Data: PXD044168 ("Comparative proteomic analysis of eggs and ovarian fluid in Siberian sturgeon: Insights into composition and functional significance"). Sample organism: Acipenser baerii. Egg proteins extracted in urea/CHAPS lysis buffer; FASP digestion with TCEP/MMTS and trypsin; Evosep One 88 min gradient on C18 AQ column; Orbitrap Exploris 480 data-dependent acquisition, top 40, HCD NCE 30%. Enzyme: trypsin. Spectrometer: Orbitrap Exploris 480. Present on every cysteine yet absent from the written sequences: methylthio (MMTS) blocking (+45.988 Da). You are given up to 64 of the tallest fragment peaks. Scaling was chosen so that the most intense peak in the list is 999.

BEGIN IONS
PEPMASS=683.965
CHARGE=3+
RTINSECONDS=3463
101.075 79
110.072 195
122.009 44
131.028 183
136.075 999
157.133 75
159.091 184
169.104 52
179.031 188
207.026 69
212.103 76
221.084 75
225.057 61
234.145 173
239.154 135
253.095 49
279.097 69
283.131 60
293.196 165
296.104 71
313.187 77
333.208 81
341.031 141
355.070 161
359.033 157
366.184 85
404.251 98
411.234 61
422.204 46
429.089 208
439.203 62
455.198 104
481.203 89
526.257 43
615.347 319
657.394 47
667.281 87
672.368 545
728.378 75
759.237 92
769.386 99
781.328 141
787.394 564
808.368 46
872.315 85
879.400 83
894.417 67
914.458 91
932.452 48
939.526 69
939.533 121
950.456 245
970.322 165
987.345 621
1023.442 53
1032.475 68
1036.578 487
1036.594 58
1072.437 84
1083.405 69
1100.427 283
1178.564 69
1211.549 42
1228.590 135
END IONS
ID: GCNWDHLDIYDGPNAVSK
Estimated probability: 99%
Next best: nothing close
PTMs: only the fixed ones
Chemical formula: C88H128N24O29S2
Calculated mass: 2048.8720 Da
Neutral mass: 2048.873 Da
Peak annotations: 234.145 (y2), 404.251 (y4), 615.347 (y6), 672.368 (y7), 787.394 (y8), 950.456 (y9), 1178.564 (y11), 207.026 (b2), 759.237 (b6), 872.315 (b7), 987.345 (b8), 1100.427 (b9), 769.386 (y8-H2O), 932.452 (y9-H2O), 970.322 (b8-NH3), 1083.405 (b9-NH3), 179.031 (a2), 1072.437 (a9), 212.103 (PN internal), 253.095 (DH internal), 279.097 (YD internal), 481.203 (DHLD internal), 110.072 (imm. H), 136.075 (imm. Y), 159.091 (imm. W)